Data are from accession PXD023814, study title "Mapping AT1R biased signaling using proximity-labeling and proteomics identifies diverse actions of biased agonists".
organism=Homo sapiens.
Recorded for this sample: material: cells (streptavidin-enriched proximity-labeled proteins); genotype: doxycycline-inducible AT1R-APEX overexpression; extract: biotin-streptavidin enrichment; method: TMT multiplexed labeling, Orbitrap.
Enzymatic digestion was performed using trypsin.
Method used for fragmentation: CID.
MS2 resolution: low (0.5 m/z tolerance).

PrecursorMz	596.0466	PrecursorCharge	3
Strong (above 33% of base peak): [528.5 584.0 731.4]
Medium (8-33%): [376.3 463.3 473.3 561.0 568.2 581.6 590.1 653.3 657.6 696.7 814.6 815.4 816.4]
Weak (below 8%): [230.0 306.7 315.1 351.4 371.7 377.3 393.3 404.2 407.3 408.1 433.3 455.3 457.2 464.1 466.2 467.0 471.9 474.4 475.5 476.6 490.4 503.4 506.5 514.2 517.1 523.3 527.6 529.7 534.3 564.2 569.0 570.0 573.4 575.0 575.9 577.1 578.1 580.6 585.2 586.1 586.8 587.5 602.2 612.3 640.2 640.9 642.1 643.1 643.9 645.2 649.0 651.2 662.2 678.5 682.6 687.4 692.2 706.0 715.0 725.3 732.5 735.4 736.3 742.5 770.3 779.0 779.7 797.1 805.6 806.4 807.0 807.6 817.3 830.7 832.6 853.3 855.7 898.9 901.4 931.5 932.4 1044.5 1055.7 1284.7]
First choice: [+229.1629]-SSVLDTVLLRPK[+229.1629]
Certainty: very strong, 99%
Runners-up: nothing close
Formula: C75[13C]8H146N18[15N]2O22
Monoisotopic mass: 1785.1130 Da
Mass error: +2.8 ppm
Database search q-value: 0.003
Protein's organism: Homo sapiens
Cleavage: one end was not made by the enzyme
Stretches of unproven order: V3-D5, T6-V7, L9-R10
Fragment ions:
* 376.3 = y1
* 377.3 = y1+i
* 473.3 = y2
* 474.4 = y2+i
* 528.5 = y7^2
* 590.1 = precursor-H2O^3
* 657.6 = b10^2
* 692.2 = y10^2
* 706.0 = b11^2
* 731.4 = b5
* 732.5 = b5+i
* 735.4 = y11^2
* 742.5 = y4
* 931.5 = b7
* 932.4 = b7+i
* 1044.5 = b8
* 1055.7 = y7